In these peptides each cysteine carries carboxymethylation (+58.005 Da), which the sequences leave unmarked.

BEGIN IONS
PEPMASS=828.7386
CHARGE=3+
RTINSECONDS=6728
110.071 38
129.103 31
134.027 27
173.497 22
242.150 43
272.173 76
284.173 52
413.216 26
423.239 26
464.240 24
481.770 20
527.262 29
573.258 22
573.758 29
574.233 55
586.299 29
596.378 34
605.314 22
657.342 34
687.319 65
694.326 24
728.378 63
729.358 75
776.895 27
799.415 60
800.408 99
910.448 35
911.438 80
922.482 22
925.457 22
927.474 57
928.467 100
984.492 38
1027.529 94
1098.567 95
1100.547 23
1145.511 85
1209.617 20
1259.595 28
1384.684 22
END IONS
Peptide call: TALHYAAAQGCLQAVQILCEHK
Assignment confidence: high
Other contenders: none found
PTMs: only the fixed ones; Formula: C107H170N30O34S2; Theoretical neutral mass: 2483.1937 Da; Cleavages seen: 16 of 21; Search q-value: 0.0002; From protein: Ankycorbin (RAI14, Q9P0K7); Species: Homo sapiens; Precursor neutral mass: 2483.194 Da; Order not fixed by the main ion series: T1-H4, L12-Q13, H21-K22
Peaks accounted for:
y(7): 928.467
y(6): 800.408
y(9): 1098.567
y(8): 1027.529
b(11): 1145.511
y(7)-NH3: 911.438
b(14)++: 729.358
y(5): 687.319
b(7): 728.378
b(8): 799.415
b(9): 927.474
y(4): 574.233
y(2): 284.173
int. LQ: 242.150
imm. H: 110.071
b(10): 984.492
b(9)-NH3: 910.448
b(6): 657.342
y(1)-H2O: 129.103
b(11)++ M+1: 573.758
b(5): 586.299
y(3): 413.216
b(4): 423.239
b(9)++: 464.240
b(11)++: 573.258

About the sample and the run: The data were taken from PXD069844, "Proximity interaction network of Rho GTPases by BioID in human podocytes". The material is from Homo sapiens. The enzyme used for digestion was trypsin. Acquisition instrument: Orbitrap Fusion.